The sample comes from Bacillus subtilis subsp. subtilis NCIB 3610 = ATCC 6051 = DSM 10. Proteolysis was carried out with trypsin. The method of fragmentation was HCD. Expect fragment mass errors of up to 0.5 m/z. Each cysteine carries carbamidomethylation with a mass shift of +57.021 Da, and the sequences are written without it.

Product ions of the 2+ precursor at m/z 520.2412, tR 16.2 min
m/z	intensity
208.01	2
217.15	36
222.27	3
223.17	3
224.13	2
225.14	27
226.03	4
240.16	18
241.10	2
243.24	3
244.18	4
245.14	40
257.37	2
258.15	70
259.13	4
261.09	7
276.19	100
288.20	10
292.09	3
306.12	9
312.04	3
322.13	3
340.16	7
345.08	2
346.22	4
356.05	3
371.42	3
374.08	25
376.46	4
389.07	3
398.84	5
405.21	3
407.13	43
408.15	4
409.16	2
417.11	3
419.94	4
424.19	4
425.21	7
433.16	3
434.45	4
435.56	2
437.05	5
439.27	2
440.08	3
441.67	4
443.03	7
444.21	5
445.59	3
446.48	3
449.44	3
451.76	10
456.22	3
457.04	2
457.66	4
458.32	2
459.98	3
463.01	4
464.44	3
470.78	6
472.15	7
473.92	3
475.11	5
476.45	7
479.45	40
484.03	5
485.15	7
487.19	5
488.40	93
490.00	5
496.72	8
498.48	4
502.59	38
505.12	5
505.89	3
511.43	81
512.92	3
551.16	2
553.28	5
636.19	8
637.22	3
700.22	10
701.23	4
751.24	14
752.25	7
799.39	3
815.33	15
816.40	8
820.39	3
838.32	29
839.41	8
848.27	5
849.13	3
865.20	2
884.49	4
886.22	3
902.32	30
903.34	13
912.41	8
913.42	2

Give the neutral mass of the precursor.
1038.468 Da, calculated as (m/z − 1.00728) × 2.

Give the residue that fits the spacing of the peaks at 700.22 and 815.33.
A gap of 115.11 fits aspartate (D), residue mass 115.03.

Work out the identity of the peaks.
225.14	b2+
288.20	y2+
322.13	b3-H2O+
340.16	b3+
407.13	y3-H2O+
425.21	y3+
451.76	y7++
487.19	b4+
511.43	parent-H2O++
553.28	y4+
700.22	y5+
701.23	y5+ isotope
815.33	y6+
816.40	y6+ isotope
848.27	b7-NH3+
849.13	b7-NH3+ isotope
902.32	y7+
903.34	y7+ isotope

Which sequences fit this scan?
{"HSDM(ox)QHIR": 0.99}

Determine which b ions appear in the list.
b2, b3 and b4.

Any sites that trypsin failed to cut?
Missed cleavages: none.

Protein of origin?
3-oxo-glucose-6-phosphate:glutamate aminotransferase (ntdA, O07566), residues 202 to 209.

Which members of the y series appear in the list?
y2, y3, y4, y5, y6 and y7.